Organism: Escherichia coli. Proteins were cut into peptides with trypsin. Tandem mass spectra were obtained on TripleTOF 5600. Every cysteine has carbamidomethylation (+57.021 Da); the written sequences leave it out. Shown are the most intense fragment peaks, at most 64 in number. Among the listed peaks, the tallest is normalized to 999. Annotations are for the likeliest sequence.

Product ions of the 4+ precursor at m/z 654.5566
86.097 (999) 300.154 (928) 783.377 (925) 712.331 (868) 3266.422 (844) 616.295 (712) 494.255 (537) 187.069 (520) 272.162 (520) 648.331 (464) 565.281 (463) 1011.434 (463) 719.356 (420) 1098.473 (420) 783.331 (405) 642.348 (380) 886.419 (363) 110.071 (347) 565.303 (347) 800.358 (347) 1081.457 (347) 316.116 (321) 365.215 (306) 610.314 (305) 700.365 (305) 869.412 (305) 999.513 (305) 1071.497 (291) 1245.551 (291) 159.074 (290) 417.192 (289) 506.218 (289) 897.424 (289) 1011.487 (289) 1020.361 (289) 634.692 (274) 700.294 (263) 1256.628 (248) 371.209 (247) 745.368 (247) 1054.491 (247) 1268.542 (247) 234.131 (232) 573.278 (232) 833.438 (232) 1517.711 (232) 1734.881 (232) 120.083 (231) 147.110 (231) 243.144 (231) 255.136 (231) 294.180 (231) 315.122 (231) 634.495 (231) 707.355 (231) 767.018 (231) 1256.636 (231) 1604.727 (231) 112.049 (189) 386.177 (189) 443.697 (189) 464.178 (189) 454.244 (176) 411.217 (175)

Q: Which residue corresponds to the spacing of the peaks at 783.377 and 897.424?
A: The observed gap, 114.047, agrees with the residue mass of asparagine (N), 114.043.

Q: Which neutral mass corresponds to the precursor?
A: 2614.197 Da [(m/z − 1.00728) × 4].

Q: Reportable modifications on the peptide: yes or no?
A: Yes, this peptide has oxidation on M19.

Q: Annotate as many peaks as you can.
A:
147.110	y1
294.180	y2
365.215	y3
494.255	y4
565.303	y5
712.331	y6
783.377	y7
897.424	y8
1098.473	y10
1245.551	y11
187.069	b2
300.154	b3
1256.628	b12
1517.711	b14
1604.727	b15
648.331	y6-64
1081.457	y10-17
159.074	a2
272.162	a3
243.144	NK internal
86.097	Imm-L/I
120.083	Imm-F

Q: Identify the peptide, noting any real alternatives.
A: DAIATVNKQEDANFSNNAM[Oxidation]AEAFK 0.99

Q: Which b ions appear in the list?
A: b2, b3, b12, b14 and b15.

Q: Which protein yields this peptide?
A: Small ribosomal subunit protein bS1 (rpsA, P0AG69), residues 529 to 552.

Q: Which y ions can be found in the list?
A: y1, y2, y3, y4, y5, y6, y7, y8, y10 and y11.